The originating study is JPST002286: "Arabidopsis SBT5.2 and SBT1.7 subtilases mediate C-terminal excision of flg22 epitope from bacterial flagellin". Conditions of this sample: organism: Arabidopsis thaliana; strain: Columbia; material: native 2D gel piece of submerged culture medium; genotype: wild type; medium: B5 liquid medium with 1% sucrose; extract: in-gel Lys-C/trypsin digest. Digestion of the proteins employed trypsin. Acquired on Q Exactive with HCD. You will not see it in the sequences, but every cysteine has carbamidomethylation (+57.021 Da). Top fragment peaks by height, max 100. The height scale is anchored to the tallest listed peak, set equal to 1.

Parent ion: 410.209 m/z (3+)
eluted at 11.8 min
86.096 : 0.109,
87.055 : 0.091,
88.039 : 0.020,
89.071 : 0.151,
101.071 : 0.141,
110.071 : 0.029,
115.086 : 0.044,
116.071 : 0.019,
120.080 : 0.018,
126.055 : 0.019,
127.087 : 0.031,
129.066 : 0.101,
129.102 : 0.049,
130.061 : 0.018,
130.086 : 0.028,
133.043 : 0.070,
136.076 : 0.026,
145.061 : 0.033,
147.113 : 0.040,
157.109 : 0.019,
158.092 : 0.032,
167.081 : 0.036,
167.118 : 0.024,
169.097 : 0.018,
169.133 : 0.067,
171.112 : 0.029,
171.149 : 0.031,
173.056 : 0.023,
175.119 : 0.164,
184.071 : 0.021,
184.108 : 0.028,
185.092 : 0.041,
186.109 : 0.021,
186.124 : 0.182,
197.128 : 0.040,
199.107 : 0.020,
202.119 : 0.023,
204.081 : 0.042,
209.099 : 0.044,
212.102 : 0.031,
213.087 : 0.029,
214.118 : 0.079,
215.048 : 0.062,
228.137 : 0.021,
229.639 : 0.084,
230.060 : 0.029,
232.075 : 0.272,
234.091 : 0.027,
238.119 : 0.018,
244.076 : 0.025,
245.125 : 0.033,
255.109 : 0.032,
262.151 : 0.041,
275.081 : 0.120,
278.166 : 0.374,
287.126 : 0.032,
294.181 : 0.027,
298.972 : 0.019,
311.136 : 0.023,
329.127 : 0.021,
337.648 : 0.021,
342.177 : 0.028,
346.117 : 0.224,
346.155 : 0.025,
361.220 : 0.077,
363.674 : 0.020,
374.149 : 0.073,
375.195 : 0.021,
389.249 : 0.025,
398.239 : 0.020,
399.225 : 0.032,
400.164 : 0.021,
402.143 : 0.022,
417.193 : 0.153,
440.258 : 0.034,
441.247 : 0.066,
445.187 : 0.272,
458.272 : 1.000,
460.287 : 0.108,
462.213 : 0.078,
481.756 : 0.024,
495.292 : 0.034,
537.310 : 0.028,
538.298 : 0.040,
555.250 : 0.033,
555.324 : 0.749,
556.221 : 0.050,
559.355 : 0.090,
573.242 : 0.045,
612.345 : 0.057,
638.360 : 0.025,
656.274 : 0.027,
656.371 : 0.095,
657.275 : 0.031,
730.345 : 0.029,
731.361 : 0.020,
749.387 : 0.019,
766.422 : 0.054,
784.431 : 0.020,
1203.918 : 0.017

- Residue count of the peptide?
  Residues: 11.

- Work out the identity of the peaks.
  175.119: y1 +R, 262.151: y2 +S, 361.220: y3 +V, 458.272: y4 +P, 229.639: y4^2, 555.324: y5 +P, 278.166: y5^2, 656.371: y6 +T, 784.431: y7 +Q, 232.075: b2 +AC, 346.117: b3 +N, 445.187: b4 +V, 573.242: b5 +Q, 157.109: y1-18, 158.092: y1-17, 245.125: y2-17, 440.258: y4-18, 441.247: y4-17, 537.310: y5-18, 538.298: y5-17, 638.360: y6-18, 766.422: y7-18, 556.221: b5-17, 204.081: a2, 417.193: a4, 169.133: int(PV-28), 171.112: int(TP-28), 186.124: int(NV-28), 197.128: int(PV), 199.107: int(TP), 214.118: int(NV), 275.081: int(CN), 294.181: int(PPV), 342.177: int(NVQ), 374.149: int(CNV), 87.055: N immonium, 101.071: Q immonium, 133.043: C(cam) immonium

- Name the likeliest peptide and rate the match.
  ACNVQTPPVSR - secure, 99%

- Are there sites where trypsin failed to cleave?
  No missed sites.